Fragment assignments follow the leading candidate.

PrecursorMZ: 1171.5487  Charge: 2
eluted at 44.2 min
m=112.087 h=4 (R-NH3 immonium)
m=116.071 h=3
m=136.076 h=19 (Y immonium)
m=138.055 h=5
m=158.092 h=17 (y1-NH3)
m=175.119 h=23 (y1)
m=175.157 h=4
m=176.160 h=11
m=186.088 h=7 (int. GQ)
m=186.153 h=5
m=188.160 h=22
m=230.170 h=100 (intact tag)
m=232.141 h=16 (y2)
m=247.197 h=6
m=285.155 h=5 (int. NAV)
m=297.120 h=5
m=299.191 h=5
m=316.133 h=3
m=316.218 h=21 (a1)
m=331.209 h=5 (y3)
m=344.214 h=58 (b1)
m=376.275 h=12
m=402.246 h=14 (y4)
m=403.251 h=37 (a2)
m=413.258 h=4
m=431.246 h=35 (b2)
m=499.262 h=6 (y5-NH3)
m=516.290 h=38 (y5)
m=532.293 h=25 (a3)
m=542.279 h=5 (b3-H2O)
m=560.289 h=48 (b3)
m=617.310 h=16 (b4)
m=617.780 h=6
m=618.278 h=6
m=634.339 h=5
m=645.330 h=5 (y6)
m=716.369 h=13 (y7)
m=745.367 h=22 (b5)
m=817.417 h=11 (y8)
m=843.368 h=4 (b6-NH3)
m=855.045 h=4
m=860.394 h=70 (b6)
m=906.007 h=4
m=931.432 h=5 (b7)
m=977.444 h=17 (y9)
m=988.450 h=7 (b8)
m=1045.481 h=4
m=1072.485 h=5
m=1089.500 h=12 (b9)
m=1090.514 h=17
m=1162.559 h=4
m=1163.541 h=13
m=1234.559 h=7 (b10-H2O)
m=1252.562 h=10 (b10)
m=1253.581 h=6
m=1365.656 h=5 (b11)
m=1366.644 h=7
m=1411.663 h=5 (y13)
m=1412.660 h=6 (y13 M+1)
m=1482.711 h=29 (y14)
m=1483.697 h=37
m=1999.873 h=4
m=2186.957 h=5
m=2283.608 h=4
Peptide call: (tmt)-NSEGQDAGTYIC(cam)TAENAVGR
Conf.: firm
Modifications: a TMT 6/10/11-plex tag on the N-terminus and carbamidomethylation on C12
Elemental formula: C92[13C]4H153N28[15N]O37S
Calculated mass: 2341.0807 Da
Intensity explained: 77%
Protein: Hemicentin-2 (Hmcn2, A2AJ76)
Measured neutral mass: 2341.083 Da

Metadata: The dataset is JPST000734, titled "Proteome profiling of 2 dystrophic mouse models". Sample source (organism): Mus musculus. Conditions of this sample: strain: C57BL/6 background; material: tibialis anterior muscle; health: mixed: healthy and Duchenne muscular dystrophy models; time: 80 weeks of age; multiplexed genotypes: wild type, mdx, mdx52 (3 mice each); fraction: IEF fraction 19. Digestion of the proteins employed trypsin. Measured on Q Exactive (HCD).